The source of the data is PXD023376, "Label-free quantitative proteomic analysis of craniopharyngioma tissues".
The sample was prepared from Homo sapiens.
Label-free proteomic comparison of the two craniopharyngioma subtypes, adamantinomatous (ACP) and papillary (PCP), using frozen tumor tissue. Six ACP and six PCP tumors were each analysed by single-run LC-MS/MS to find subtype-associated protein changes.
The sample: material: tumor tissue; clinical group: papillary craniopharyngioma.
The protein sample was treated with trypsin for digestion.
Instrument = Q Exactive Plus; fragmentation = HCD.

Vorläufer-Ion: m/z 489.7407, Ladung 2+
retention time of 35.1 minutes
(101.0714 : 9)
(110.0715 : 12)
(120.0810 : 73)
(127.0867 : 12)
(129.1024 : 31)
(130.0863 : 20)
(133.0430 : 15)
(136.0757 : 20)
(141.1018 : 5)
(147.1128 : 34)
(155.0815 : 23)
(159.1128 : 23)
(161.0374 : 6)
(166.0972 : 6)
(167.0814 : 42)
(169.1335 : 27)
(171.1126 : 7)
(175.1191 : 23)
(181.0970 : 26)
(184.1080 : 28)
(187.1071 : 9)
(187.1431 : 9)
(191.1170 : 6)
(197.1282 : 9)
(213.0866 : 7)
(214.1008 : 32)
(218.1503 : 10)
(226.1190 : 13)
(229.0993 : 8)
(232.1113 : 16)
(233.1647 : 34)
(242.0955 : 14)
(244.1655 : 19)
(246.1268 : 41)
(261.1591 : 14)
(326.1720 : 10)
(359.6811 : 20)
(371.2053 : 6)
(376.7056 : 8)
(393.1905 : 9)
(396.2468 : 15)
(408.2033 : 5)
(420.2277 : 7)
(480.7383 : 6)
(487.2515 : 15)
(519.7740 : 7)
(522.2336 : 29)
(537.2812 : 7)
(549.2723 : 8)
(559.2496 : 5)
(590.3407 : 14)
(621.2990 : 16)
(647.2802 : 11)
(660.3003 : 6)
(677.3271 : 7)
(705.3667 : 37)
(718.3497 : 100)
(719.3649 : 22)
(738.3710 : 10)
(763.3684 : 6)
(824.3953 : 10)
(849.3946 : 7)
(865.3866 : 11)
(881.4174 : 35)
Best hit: LFAC(cam)GPDAK
Reliability: 95%
Monoisotopic mass: 977.4641 Da
Matched intensity: 24%
Bond coverage: 6 of 8
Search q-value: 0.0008
From protein: Ferroportin (SLC40A1, Q9NP59)
Species: Homo sapiens
Observed mass: 977.467 Da
Stretches of unproven order: G5-D7
Assigned peaks: y1 +K at 147.1128, y2 +A at 218.1503, y5 +GPD at 487.2515, y6 +C(cam) at 647.2802, y8 +FA at 865.3866, b2 +LF at 261.1591, y1-H2O at 129.1024, y1-NH3 at 130.0863, a2 at 233.1647, parent-H2O 2+ at 480.7383, imm. F at 120.0810, imm. C(cam) at 133.0430
Probably co-isolated: PGFQEC(cam)IK (2+), giving b2 at 155.0815, y3 at 420.2277, y4 at 549.2723, b5 at 559.2496, y5 at 677.3271, y6 at 824.3953, y7 at 881.4174